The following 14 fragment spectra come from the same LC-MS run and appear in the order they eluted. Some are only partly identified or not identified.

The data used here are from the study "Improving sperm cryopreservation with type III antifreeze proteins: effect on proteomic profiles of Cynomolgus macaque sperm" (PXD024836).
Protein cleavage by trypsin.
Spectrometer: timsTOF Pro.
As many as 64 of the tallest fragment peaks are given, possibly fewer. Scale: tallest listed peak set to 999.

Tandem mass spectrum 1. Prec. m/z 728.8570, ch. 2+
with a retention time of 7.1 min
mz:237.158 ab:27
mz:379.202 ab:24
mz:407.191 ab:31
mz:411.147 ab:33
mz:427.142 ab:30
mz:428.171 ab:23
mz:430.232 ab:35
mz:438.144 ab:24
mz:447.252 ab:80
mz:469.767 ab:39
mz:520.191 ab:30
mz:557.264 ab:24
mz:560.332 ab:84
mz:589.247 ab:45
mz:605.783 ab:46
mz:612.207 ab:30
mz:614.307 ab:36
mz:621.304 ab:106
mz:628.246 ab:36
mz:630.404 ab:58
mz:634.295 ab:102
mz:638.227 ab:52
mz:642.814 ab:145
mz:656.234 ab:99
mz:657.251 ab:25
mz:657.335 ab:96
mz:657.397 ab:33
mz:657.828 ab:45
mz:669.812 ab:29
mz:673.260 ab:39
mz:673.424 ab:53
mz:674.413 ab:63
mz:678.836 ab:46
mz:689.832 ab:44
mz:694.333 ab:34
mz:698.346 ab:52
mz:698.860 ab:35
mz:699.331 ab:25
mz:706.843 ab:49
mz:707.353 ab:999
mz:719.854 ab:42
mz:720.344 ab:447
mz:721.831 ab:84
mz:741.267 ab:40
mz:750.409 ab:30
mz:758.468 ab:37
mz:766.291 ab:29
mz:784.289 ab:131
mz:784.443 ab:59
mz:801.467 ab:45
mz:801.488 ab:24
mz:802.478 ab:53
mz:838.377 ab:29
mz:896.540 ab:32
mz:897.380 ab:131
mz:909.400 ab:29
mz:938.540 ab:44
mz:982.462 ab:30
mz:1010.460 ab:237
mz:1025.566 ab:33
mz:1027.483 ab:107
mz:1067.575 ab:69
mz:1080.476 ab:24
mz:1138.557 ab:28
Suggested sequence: TAGC[+57.0215]EHQLLKEK[+43.0058] - 55% or TAGC[+57.0215]EHQLLK[+43.0058]EK - 35%
Peak identities for the first candidate:
ion	m/z
y3	447.252
y4	560.332
y5	673.424
y6	801.488
y7	938.540
y7++	469.767
y8	1067.575
y9++	614.307
y10++	642.814
b6	656.234
b7	784.289
b8	897.380
b9	1010.460
b10	1138.557
b11++	634.295
y3-NH3	430.232
y6-NH3	784.443
y9-NH3++	605.783
y11-NH3++	669.812
b6-H2O	638.227
b7-H2O	766.291
a6	628.246
a9	982.462
parent-H2O++	719.854
parent-NH3++	720.344
int. HQL	379.202

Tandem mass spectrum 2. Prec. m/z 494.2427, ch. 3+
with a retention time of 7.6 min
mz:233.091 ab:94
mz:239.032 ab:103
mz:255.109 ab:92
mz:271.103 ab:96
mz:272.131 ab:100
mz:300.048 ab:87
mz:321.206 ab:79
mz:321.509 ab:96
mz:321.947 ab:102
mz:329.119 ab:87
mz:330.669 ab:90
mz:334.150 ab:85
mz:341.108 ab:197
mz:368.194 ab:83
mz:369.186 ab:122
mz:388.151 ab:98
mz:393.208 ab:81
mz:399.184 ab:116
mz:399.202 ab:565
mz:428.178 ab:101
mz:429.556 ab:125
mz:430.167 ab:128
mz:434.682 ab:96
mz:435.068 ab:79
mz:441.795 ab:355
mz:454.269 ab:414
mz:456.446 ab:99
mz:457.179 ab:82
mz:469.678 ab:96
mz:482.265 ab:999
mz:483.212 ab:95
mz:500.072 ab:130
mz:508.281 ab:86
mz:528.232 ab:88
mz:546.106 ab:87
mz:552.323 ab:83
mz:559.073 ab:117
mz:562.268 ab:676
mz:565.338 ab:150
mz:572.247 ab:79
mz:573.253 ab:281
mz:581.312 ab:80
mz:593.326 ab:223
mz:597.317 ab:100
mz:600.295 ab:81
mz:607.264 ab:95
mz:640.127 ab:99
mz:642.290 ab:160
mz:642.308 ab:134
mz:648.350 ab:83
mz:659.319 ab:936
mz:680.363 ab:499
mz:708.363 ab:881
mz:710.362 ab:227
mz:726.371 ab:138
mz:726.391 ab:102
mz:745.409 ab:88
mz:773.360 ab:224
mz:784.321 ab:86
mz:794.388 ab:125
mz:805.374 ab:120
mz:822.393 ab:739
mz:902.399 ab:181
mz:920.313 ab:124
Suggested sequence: DRPLPENPYHSR - 99%
Elemental formula: C64H97N21O20
Precursor error: -10.5 ppm
Specificity: one end was not made by the enzyme
Order taken from the database: D1-R2, H10-R12
Peak identities:
ion	m/z
y3	399.202
y4	562.268
y5	659.319
y6	773.360
y7	902.399
b2	272.131
b3	369.186
b4	482.265
b6	708.363
b7	822.393
y5-NH3	642.290
b2-NH3	255.109
b7-NH3	805.374
a4	454.269
a6	680.363

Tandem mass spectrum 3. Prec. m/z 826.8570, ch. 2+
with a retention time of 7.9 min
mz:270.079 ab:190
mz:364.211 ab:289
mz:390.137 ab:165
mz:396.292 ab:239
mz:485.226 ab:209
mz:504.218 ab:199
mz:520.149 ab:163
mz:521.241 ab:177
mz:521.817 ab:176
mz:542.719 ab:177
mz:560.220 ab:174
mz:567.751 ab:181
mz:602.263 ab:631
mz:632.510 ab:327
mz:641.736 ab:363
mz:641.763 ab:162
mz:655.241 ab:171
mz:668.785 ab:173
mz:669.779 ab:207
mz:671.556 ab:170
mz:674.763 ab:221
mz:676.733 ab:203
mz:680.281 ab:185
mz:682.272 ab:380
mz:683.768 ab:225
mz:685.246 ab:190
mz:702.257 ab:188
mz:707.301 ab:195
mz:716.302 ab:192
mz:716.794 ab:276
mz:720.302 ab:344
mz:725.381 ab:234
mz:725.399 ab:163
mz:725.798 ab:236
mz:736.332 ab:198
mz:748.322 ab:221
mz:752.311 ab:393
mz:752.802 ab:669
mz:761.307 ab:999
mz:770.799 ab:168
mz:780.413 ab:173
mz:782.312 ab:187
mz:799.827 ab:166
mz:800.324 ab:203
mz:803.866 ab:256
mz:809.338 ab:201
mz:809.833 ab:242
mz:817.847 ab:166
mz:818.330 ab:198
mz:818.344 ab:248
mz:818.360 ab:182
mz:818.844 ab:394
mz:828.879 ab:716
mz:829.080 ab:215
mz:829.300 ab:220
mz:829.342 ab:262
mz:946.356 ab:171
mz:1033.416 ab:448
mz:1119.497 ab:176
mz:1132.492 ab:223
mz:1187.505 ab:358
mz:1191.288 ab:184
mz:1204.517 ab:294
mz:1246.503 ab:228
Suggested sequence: LQENNHC[+57.0215]HVAC[+57.0215]SAL - 99%
Elemental formula: C66H105N23O23S2
Precursor error: -12.1 ppm
Specificity: one end was not made by the enzyme
Order taken from the database: L1-E3, N5-H6, C7-H8
Peak identities:
ion	m/z
y5	521.241
y11++	641.763
b4	485.226
b6	736.332
b8	1033.416
b9	1132.492
b10++	602.263
b11++	682.272
b12++	725.798
b13++	761.307
b12-H2O++	716.794
b13-H2O++	752.311
b13-NH3++	752.802
parent-H2O++	817.847
parent-NH3++	818.360
int. AC[+57.0215]SA	390.137
parent-H2O++ isotope	818.344
parent-H2O++ 2nd isotope	818.844

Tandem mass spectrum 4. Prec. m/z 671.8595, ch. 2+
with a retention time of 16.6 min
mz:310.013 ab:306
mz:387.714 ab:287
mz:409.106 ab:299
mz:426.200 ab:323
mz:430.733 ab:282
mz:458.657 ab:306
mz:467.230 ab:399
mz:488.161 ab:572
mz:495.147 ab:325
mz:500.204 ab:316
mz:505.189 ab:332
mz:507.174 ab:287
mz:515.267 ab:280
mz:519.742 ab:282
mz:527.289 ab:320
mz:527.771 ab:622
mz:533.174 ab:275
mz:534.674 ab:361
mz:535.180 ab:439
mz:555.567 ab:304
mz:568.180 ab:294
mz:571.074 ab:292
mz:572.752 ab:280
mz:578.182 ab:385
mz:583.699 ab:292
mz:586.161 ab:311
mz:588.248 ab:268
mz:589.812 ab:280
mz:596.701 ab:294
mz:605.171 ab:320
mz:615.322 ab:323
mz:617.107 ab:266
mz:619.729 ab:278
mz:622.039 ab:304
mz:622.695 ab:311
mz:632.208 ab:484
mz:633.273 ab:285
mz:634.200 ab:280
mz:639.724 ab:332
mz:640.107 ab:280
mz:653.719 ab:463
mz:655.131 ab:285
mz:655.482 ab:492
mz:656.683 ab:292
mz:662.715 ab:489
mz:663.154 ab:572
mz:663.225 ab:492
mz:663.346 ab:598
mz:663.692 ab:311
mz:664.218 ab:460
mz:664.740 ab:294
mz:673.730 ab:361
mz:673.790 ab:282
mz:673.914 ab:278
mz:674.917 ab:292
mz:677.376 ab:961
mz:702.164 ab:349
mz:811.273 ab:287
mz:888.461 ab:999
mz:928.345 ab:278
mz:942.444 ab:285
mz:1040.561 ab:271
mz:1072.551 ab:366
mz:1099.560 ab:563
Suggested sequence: FYRPIPNPNPK - 35%
Peak identities:
ion	m/z
b5	677.376
b6++	387.714
b7	888.461
b9	1099.560
b10-H2O++	589.812
parent-NH3++	663.346

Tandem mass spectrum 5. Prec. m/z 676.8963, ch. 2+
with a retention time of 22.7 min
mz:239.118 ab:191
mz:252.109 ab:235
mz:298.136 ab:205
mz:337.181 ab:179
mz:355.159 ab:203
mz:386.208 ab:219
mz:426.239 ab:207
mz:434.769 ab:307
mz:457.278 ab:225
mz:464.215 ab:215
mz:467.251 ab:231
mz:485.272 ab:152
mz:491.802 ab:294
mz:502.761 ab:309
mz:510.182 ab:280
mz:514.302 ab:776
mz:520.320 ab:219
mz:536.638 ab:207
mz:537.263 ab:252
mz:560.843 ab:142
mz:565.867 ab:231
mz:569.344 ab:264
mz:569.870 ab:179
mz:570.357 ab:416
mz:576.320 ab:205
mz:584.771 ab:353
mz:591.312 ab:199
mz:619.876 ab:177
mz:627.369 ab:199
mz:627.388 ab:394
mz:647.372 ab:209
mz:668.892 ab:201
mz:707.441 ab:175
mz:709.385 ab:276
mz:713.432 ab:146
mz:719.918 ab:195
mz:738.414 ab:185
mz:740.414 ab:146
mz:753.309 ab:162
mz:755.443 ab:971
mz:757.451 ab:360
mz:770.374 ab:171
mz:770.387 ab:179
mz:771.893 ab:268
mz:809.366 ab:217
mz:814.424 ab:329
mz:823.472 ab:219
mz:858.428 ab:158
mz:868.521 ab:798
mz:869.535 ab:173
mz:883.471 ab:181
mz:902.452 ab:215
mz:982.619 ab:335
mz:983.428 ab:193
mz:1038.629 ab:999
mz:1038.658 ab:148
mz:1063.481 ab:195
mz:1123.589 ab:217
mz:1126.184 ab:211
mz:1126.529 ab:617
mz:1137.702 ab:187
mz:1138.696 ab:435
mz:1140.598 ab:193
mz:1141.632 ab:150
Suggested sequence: NTVGLIQLNRPK - 99%
Elemental formula: C59H105N19O17
Precursor error: -11.5 ppm
Specificity: one end was not made by the enzyme
Order taken from the database: G4-L5, N9-K12
Peak identities:
ion	m/z
y4	514.302
y5	627.388
y6	755.443
y7	868.521
y7++	434.769
y9	1038.629
y10	1137.702
y10++	569.344
y11++	619.876
b5	485.272
y6-NH3	738.414
y10-NH3++	560.843
b3-NH3	298.136
b4-NH3	355.159
b5-H2O	467.251
b7-NH3	709.385

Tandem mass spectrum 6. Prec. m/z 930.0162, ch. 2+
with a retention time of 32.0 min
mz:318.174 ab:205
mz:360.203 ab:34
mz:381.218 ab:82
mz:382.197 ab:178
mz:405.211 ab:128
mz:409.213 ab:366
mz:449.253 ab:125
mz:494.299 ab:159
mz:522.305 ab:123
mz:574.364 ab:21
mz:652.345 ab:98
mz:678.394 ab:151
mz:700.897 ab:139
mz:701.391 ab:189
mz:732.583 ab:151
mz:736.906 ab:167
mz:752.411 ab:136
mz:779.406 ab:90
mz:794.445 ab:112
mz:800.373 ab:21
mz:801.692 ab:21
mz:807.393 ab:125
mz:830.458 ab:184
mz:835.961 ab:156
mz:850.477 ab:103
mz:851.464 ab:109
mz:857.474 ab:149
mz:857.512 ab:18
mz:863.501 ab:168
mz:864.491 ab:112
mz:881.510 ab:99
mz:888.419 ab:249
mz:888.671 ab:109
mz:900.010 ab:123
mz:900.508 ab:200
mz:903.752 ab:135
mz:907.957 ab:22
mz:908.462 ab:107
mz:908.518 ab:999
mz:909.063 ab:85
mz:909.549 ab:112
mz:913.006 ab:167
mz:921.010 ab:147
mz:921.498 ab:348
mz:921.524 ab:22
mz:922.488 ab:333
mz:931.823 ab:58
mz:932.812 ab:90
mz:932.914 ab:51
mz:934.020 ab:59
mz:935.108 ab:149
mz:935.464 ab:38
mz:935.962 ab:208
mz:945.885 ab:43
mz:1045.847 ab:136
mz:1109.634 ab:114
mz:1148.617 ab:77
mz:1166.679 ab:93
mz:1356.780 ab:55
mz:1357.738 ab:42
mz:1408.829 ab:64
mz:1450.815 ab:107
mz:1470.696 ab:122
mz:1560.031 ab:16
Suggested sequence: TVAHLQTVQHKLAELK[+43.0058] - 40%
Peak identities:
ion	m/z
y7	881.510
y12	1450.815
y13++	794.445
b4	409.213
b5	522.305
b8	850.477
b12	1356.780
y7-H2O	863.501
y7-NH3	864.491
parent-H2O++	921.010
parent-NH3++	921.524

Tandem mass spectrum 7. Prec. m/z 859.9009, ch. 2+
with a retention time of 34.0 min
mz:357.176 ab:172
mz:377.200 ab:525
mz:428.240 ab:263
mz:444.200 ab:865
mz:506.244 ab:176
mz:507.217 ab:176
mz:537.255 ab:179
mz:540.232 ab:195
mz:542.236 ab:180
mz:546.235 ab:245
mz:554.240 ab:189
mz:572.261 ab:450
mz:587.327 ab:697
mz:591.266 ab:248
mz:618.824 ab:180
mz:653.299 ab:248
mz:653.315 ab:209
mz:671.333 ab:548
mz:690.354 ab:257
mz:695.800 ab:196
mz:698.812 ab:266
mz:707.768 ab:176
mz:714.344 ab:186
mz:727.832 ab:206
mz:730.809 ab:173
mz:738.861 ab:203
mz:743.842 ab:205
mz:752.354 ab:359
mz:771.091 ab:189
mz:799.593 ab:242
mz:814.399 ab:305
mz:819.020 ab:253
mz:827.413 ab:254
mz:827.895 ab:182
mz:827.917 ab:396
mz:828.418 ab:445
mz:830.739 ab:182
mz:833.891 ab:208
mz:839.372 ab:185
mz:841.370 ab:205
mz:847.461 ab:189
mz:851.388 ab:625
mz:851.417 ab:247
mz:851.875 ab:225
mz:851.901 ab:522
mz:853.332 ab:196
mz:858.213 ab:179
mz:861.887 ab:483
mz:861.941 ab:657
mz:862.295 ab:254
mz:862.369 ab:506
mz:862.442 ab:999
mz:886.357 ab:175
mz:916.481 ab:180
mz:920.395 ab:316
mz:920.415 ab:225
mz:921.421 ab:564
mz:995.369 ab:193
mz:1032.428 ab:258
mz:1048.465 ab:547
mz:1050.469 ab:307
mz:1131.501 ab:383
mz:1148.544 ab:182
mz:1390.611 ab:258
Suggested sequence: SQLN[+0.9840]QVQDDLAETEK - 90% or SQLNQ[+0.9840]VQDDLAETEK - 5%
Elemental formula: C70H115N19O31
Precursor error: -7.8 ppm
Order taken from the database: S1-Q2, L10-A11, T13-K15
Peak identities for the first candidate:
ion	m/z
y3	377.200
y4	506.244
y6	690.354
y8	920.415
y9	1048.465
y12	1390.611
y12++	695.800
y13++	752.354
b4	444.200
b5	572.261
b6	671.333
y13-NH3++	743.842
b5-H2O	554.240
b6-H2O	653.315
parent-NH3++	851.388
int. QLN[+0.9840]	357.176

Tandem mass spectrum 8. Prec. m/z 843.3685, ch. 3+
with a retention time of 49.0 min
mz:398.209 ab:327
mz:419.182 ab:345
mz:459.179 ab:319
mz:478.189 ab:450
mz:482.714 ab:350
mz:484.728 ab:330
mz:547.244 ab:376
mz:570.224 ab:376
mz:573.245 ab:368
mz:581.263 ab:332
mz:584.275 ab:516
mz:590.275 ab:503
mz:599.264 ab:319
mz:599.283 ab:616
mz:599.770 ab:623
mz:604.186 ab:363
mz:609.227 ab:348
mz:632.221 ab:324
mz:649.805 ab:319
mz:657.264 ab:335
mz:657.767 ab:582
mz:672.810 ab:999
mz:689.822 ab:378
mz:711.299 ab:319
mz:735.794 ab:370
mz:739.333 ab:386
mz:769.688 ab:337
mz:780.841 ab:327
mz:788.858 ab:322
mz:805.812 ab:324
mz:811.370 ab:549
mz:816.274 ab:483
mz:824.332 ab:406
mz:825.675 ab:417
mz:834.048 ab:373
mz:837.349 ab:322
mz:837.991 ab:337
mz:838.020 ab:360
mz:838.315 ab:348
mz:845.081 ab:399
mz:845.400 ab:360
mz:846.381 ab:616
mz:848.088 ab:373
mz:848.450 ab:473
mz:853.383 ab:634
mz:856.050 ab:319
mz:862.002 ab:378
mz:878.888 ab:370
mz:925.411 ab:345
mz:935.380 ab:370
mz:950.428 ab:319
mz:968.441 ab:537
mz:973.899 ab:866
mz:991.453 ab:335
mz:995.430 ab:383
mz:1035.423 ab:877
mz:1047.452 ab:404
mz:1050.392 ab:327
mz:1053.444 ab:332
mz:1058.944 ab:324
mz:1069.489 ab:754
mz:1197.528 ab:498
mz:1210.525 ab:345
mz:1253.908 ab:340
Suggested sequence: FHLGEPEASTQFMTQNYQDSPT - 90%
Elemental formula: C110H158N28O39S
Precursor error: -4.9 ppm
Specificity: one end was not made by the enzyme
Order taken from the database: F1-E5, P6-S9, N16-Y17, D19-T22
Peak identities:
ion	m/z
y4	419.182
y5	547.244
y7	824.332
y9	1053.444
b5	584.275
b9	968.441
b9++	484.728
b10	1069.489
b11++	599.283
b12++	672.810
b14++	788.858
b17++	991.453
y8-NH3	935.380
y9-H2O	1035.423
b9-H2O	950.428
b11-H2O++	590.275

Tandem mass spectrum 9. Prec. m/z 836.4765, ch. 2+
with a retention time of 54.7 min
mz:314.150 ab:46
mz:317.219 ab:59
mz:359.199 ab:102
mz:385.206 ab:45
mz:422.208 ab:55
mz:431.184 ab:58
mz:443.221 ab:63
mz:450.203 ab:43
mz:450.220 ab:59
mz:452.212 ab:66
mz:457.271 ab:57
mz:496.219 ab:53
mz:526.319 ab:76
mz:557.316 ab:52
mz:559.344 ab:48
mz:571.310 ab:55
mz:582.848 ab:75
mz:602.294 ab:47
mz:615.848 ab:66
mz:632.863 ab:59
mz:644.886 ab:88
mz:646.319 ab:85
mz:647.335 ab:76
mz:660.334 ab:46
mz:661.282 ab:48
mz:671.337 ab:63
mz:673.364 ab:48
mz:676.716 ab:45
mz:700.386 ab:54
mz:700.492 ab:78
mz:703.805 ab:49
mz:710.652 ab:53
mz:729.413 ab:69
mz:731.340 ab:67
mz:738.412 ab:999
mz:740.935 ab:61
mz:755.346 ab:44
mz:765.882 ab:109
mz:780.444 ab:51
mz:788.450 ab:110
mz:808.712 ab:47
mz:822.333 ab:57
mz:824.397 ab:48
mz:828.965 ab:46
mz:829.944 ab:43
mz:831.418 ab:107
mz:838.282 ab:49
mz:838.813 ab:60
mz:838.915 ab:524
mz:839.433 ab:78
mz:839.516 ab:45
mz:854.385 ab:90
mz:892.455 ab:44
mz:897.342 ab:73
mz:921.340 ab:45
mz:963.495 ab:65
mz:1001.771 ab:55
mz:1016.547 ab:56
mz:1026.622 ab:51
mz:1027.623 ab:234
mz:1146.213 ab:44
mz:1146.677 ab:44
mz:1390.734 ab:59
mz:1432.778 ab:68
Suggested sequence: no confident match

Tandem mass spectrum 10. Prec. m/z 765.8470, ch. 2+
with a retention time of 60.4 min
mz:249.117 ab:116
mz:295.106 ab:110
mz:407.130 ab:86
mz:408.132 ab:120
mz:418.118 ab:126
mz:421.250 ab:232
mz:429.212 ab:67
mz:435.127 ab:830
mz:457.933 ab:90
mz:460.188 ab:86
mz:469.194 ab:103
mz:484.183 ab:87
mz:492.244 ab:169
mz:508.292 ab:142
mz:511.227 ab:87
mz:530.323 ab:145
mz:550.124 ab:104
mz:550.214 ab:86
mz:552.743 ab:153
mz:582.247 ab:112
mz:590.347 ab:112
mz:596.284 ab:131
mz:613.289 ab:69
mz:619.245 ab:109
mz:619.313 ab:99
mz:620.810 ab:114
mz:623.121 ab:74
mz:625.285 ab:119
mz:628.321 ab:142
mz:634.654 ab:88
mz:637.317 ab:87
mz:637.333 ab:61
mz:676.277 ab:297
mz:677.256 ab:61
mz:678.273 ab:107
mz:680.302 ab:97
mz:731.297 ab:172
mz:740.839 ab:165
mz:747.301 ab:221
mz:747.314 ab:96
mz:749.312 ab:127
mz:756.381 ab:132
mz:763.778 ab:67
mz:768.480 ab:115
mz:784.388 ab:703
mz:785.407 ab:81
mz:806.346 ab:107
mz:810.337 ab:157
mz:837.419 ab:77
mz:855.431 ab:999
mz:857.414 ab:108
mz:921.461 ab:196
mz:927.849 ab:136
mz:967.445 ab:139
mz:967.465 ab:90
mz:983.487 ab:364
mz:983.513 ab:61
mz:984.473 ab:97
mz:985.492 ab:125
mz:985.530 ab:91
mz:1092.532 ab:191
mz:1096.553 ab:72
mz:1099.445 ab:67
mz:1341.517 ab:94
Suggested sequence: [-18.0106]-EYC[+57.0215]IQAFESFVR - 75%
Peak identities:
ion	m/z
y3	421.250
y4	508.292
y5	637.333
y6	784.388
y7	855.431
y8	983.487
y8++	492.244
y9	1096.553
b3	435.127
b5	676.277
b6	747.314
y5-H2O	619.313
y7-H2O	837.419
a3	407.130

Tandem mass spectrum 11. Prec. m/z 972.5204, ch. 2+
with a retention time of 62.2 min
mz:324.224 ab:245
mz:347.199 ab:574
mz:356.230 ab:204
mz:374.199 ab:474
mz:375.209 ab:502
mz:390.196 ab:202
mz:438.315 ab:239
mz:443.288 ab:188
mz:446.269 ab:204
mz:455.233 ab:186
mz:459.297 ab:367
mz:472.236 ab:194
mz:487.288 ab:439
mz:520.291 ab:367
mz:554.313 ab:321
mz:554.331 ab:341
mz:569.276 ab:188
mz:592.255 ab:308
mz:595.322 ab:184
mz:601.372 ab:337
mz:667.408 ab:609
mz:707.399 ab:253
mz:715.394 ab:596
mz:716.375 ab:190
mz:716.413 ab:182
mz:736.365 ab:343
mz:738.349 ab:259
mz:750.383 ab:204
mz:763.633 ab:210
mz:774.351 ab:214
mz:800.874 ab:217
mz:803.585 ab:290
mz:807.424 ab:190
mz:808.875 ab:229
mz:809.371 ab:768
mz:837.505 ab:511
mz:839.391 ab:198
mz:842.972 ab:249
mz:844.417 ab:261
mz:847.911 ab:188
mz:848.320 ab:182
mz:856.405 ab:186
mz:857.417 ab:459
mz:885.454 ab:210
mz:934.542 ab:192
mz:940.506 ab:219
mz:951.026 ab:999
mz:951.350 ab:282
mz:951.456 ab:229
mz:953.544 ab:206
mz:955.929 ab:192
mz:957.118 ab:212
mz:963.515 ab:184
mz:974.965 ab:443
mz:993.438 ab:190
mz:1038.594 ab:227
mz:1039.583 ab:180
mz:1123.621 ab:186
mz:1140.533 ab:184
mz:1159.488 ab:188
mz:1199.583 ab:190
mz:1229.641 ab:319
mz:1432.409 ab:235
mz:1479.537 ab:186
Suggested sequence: YPLLIDPQTQGK[+43.0058]TWIK - 15% or YPLLIDPQTQGKTWIK[+43.0058] - 15%
Peak identities for the first candidate:
ion	m/z
y3	446.269
y10	1229.641
b3	374.199
b4	487.288
b6	715.394
b8	940.506
parent-H2O++	963.515

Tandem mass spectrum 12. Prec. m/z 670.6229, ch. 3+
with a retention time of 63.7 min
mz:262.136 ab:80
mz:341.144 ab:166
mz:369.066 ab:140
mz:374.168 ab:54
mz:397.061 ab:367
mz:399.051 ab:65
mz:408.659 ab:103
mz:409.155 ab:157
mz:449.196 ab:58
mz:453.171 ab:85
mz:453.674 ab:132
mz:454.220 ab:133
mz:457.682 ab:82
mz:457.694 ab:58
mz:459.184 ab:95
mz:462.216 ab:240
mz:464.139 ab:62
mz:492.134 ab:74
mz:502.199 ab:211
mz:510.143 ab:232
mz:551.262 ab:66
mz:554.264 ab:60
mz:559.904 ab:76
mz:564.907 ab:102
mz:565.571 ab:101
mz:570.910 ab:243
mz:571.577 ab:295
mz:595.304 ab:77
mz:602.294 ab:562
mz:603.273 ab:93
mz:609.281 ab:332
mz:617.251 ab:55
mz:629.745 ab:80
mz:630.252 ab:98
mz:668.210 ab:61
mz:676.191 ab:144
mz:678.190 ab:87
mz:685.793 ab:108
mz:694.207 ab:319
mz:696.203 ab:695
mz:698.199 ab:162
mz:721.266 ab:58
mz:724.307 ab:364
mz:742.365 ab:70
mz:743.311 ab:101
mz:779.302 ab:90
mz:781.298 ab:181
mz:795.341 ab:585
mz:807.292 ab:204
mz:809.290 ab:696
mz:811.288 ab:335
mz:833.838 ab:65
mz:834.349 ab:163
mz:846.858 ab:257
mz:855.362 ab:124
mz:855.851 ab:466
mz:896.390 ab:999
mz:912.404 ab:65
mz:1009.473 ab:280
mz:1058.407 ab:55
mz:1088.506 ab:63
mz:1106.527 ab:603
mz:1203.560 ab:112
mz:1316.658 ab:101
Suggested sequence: unknown

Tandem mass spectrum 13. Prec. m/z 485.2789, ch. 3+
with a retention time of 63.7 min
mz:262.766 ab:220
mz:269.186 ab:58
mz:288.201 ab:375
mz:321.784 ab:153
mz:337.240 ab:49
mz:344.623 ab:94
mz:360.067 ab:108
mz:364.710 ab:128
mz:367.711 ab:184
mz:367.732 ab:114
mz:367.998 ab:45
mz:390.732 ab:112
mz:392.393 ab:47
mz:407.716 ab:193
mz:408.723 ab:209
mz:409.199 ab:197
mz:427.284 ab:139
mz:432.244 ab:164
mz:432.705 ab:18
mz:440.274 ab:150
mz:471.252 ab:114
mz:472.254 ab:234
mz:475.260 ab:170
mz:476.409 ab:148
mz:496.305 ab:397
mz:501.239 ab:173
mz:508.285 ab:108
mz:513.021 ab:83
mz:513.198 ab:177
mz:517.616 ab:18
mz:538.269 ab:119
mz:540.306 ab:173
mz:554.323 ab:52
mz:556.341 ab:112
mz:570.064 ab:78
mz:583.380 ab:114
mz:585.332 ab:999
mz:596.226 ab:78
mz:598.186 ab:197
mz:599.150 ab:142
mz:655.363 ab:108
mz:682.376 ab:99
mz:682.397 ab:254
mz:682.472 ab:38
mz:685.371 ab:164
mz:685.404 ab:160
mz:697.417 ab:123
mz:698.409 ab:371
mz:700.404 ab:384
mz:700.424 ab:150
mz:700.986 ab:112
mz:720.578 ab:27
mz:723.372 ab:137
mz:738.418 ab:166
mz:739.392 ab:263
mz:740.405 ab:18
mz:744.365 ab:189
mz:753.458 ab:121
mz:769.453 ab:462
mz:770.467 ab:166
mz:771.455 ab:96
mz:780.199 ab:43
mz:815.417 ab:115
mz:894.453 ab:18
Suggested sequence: KNIDLTAIIS[-18.0106]DLR - 45% or KNIDLTAIISD[-18.0106]LR - 45%
Peak identities for the first candidate:
ion	m/z
y2	288.201
y4	472.254
y5	585.332
y6	698.409
y7	769.453
b4	471.252
b7-H2O	738.418
b7-NH3	739.392

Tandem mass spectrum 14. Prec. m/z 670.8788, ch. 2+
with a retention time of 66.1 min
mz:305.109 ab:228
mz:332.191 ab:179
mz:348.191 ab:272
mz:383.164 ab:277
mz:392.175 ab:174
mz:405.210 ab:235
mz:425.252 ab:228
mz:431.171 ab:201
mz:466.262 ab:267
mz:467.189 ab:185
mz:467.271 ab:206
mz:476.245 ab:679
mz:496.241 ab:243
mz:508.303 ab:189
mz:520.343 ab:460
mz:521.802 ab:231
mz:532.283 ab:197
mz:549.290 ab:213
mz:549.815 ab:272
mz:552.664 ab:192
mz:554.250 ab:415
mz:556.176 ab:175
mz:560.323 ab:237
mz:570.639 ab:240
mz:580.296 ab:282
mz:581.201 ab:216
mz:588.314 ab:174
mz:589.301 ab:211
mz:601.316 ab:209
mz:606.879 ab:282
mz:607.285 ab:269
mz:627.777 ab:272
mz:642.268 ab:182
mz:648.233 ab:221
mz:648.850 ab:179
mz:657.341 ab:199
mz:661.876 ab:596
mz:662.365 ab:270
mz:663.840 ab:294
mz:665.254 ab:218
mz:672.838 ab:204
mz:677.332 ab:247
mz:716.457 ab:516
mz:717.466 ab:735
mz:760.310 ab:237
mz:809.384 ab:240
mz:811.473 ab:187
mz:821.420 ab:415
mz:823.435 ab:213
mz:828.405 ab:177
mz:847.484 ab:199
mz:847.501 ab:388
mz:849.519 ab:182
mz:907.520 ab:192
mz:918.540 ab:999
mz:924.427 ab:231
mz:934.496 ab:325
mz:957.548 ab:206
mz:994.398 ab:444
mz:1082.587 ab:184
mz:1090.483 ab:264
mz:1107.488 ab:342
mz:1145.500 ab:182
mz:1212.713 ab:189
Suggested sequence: ELT[-18.0106]PAMPVIFIK - 85%
Elemental formula: C65H105N13O15S
Precursor error: -10.7 ppm
Order taken from the database: E1-L2, P7-V8, F10-K12
Peak identities:
ion	m/z
y4	520.343
y6	716.457
y7	847.501
y8	918.540
y9++	508.303
y10++	549.815
b8	821.420
b9	934.496
b4-H2O	405.210
b5-H2O	476.245
b6-H2O	607.285
parent-H2O++	661.876
parent-NH3++	662.365